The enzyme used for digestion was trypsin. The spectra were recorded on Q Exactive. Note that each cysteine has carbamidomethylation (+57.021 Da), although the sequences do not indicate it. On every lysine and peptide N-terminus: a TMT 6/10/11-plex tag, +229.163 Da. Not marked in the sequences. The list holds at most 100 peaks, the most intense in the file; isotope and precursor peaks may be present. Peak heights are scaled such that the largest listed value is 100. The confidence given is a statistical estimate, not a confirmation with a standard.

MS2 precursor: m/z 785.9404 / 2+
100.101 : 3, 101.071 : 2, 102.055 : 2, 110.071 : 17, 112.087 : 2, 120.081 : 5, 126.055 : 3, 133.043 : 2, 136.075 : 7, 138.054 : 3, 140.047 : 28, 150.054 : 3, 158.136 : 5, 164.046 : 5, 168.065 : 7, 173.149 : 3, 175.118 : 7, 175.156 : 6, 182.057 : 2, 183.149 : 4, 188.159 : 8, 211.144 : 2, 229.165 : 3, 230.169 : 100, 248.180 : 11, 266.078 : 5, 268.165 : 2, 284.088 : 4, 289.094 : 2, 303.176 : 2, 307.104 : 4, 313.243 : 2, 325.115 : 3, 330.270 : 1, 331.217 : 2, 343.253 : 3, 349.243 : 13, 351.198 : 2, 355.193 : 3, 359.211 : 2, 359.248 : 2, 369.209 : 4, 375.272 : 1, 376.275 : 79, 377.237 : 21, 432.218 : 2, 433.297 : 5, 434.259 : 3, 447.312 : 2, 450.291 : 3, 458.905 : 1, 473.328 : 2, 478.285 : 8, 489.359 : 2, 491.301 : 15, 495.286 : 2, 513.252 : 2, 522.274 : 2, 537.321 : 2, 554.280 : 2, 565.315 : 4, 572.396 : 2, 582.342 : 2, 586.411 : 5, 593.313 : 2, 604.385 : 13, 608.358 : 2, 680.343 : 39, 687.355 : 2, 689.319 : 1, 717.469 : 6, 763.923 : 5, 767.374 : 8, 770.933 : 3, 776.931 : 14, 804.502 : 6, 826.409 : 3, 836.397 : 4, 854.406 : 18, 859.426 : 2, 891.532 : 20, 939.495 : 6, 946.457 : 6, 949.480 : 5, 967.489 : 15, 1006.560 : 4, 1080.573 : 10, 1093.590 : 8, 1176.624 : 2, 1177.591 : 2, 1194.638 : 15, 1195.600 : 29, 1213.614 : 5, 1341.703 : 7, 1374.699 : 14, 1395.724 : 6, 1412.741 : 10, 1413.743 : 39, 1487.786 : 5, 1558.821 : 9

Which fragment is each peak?
m/z 376.275: y1
m/z 491.301: y2
m/z 604.385: y3
m/z 717.469: y4
m/z 804.502: y5
m/z 891.532: y6
m/z 1006.560: y7
m/z 1093.590: y8
m/z 1194.638: y9
m/z 377.237: b1
m/z 478.285: b2
m/z 565.315: b3
m/z 680.343: b4
m/z 767.374: b5
m/z 854.406: b6
m/z 967.489: b7
m/z 1080.573: b8
m/z 1195.600: b9
m/z 359.248: y1-NH3
m/z 1176.624: y9-H2O
m/z 836.397: b6-H2O
m/z 949.480: b7-H2O
m/z 1177.591: b9-H2O
m/z 349.243: a1
m/z 450.291: a2
m/z 537.321: a3
m/z 826.409: a6
m/z 939.495: a7
m/z 776.931: precursor-H2O^2
m/z 120.081: Imm-F
m/z 230.169: tag ion

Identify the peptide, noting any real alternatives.
- FTSDSSIIDK	very high, 99%

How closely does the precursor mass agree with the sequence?
Computed m/z 785.9401, giving +0.4 ppm error.